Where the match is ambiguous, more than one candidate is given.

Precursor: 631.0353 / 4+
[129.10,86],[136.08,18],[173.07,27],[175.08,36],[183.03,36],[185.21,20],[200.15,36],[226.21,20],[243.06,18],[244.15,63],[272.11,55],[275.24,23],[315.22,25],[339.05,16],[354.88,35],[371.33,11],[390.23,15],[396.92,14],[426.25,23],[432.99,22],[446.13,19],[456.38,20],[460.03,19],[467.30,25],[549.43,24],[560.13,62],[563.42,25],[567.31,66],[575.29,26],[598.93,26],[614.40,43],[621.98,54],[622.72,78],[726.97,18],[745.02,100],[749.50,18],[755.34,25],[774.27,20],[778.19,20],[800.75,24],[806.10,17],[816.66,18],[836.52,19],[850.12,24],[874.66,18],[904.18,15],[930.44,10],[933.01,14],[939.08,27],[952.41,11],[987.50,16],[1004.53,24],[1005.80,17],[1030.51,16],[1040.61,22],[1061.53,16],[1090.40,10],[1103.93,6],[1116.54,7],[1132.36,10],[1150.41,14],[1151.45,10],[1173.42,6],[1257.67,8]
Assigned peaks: {"y2 +KK": 275.24, "y3 +D": 390.23, "y11": 1150.41, "y14++ +PLK": 745.02, "y16++ +MQ": 874.66, "y17++ +E": 939.08, "y18++ +M": 1004.53, "y21++ +GAA": 1103.93, "b2 +AQ": 200.15, "b3 +D": 315.22, "b8": 774.27, "b12++": 622.72, "y1-H2O": 129.10, "b2-NH3": 183.03, "b5-NH3": 426.25, "b16-H2O++": 850.12, "y11 isotope": 1151.45}
Matches:
#1 AQDGAAMEMQPLKSEEGADGDDKK	very strong, 99%
Modified residues: none
Formula: C101H165N29O42S2
Share of listed intensity explained: 34%
Bonds covered: 10 of 23
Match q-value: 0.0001
Neutral mass: 2520.112 Da
Order not fixed by the main ion series: A1-Q2, G4-A6, M9-Q10, P11-L12, S14-D21

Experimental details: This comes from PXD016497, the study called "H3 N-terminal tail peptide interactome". Organism of origin: Xenopus laevis. The protein sample was treated with trypsin for digestion. Precursors were fragmented using HCD; instrument: Orbitrap Fusion. MS2 resolution: low (0.5 m/z tolerance).